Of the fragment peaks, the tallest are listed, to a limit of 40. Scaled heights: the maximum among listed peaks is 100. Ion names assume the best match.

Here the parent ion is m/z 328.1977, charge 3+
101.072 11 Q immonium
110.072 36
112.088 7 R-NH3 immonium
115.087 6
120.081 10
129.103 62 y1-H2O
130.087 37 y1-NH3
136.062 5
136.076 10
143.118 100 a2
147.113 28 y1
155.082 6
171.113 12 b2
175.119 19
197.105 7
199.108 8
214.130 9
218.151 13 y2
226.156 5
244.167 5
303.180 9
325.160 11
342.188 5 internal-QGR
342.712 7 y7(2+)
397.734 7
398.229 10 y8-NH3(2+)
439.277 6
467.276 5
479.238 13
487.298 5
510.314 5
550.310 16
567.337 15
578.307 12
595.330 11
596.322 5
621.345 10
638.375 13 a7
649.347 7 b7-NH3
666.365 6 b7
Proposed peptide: GIQGRPGVAK
Confidence: secure
Modifications: none | Molecular formula: C42H75N15O12 | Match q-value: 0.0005 | Neutral mass: 981.571 Da

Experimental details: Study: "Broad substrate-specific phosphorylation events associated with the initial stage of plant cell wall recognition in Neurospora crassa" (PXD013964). Species sampled: Neurospora crassa. Digestion: trypsin. The experiment used Q Exactive as its mass spectrometer.